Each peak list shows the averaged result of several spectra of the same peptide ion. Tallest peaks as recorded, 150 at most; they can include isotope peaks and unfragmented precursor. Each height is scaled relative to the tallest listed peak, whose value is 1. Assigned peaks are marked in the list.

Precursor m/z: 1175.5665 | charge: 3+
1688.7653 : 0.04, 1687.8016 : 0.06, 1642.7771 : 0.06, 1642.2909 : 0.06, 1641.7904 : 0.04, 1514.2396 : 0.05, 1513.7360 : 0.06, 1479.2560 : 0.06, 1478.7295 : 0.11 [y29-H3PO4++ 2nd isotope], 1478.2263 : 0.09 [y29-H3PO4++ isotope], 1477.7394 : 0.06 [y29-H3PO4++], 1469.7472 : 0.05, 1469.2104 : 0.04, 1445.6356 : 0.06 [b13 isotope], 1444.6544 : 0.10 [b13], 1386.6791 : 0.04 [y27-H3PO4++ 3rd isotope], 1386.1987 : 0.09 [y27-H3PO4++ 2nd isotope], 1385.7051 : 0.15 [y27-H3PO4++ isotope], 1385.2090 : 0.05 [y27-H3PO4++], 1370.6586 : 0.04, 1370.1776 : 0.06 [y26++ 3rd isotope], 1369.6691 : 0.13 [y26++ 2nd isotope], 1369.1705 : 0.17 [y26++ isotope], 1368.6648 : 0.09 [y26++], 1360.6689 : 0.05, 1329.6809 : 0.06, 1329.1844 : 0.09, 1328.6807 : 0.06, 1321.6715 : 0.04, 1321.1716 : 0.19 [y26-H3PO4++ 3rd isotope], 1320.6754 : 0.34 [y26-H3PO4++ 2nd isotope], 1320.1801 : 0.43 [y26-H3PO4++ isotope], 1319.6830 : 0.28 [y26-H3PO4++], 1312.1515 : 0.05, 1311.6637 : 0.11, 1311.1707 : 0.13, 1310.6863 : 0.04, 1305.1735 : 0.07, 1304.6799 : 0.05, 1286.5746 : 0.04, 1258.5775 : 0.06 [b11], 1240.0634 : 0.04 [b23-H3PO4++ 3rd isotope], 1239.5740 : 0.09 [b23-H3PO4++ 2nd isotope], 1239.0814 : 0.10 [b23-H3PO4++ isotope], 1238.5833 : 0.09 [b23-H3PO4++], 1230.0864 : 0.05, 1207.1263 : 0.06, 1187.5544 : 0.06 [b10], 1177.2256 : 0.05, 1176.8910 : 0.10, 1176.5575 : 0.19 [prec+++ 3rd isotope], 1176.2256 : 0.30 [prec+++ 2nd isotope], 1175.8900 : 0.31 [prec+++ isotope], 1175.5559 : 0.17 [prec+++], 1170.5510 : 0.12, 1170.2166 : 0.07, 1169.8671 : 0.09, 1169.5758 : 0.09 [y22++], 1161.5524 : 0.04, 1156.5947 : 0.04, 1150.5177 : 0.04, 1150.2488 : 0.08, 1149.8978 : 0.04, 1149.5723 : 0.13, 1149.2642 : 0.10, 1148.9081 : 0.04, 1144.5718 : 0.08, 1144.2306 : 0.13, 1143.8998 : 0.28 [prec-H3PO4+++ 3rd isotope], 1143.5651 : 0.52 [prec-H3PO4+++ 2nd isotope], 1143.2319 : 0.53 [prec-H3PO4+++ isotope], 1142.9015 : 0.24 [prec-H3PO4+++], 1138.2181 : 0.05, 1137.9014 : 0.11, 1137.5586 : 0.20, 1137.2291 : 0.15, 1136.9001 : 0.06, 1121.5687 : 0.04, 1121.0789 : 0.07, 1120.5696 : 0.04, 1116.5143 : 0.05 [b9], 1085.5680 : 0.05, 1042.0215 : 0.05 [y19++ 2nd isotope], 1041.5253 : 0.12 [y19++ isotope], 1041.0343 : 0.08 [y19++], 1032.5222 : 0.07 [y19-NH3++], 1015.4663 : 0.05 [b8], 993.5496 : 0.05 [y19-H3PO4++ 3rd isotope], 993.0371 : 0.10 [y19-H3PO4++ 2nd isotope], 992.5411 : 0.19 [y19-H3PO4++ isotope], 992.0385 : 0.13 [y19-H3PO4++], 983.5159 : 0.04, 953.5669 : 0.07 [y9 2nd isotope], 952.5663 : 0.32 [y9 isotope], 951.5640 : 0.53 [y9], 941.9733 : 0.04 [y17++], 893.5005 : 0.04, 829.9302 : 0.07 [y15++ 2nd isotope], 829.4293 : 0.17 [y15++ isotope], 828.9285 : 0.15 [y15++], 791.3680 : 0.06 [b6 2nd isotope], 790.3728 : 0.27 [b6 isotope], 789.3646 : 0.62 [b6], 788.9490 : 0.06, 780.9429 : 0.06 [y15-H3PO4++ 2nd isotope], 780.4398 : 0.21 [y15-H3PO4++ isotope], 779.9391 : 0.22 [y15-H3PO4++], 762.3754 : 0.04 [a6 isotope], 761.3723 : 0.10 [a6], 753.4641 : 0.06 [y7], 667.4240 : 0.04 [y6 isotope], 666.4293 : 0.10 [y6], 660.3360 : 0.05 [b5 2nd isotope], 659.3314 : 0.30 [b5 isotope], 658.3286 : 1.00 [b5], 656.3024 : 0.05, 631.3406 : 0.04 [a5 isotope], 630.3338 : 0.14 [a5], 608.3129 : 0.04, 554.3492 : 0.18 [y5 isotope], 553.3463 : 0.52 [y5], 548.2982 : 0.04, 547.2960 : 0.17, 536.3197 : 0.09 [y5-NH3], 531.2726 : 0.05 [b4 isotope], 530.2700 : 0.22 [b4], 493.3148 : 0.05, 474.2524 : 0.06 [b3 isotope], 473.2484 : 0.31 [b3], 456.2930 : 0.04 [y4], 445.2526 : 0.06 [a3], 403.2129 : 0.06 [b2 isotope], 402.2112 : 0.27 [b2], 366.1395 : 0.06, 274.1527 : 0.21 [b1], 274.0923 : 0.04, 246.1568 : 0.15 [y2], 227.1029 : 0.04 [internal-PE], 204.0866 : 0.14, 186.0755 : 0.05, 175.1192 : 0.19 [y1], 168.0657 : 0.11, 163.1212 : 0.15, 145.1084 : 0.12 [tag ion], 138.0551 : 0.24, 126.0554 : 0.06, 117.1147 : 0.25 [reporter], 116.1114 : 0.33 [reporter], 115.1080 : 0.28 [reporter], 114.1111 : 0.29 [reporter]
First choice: (itraq4)-EQAGQMPETAAGEPTPEPPRTSS(ph)PTSLPPLAR
Probability: 0.85
Close rivals: (itraq4)-EQAGQMPETAAGEPTPEPPRTS(ph)SPTSLPPLAR (0.05)
PTMs: an iTRAQ 4-plex tag on the N-terminus and phosphorylation on S23; Chemical formula: C144[13C]3H239N41[15N]O54PS; Monoisotopic mass: 3523.6776 Da; Explained intensity: 76%; Protein's organism: Mus musculus

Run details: The sample derives from Mus musculus. Fragmentation = HCD.